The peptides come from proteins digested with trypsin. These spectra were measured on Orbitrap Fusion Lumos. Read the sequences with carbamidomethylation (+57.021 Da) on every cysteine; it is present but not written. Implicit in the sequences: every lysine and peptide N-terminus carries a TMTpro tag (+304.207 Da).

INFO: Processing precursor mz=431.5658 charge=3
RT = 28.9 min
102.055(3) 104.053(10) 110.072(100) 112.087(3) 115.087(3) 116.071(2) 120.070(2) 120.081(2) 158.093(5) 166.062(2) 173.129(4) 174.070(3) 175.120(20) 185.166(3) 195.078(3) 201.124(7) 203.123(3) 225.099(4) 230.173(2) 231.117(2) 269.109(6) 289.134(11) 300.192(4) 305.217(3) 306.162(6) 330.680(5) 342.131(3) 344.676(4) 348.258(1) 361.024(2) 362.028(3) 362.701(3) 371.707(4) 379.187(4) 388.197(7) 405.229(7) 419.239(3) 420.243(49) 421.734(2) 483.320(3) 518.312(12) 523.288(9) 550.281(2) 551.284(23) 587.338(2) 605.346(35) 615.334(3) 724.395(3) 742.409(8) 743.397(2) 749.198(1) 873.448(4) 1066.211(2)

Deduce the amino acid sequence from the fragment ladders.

The precursor ion at m/z 431.5658 carries charge 3+, so its neutral mass is 1291.676 Da.

For the y series, read from the C-terminus and start from water plus a proton (19.018):
y1 175.120: +156.102 = R
y2 306.162: +131.042 = M
y3 405.229: +99.067 = V
y4 518.312: +113.083 = L/I
y5 605.346: +87.034 = S
y6 742.409: +137.063 = H
y7 873.448: +131.039 = M
Between the last y ion and the whole peptide (MH+): 419.23 = D with the terminal +304.21

b series, N-terminal residue first, counted from a proton (1.007):
b1 420.243: +419.236 = D with the terminal +304.21
b2 551.284: +131.041 = M

Match: DMHSLVMR, calculated mass 1291.670 Da. These steps cannot tell L from I.

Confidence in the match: near certain
Annotation:
mz,ion
104.053,immonium M
110.072,immonium H
112.087,immonium R-NH3
158.093,y1-NH3
173.129,SL-CO internal
175.120,y1
201.124,SL internal
203.123,VM-CO internal
225.099,HS internal
231.117,VM internal
269.109,MH internal
289.134,y2-NH3
300.192,SLV internal
305.217,intact tag
306.162,y2
344.676,b3++
362.701,y6-H2O++
371.707,y6++
379.187,b4-H2O++
388.197,b4++
405.229,y3
420.243,b1
518.312,y4
523.288,a2
551.284,b2
587.338,y5-H2O
605.346,y5
724.395,y6-H2O
742.409,y6
873.448,y7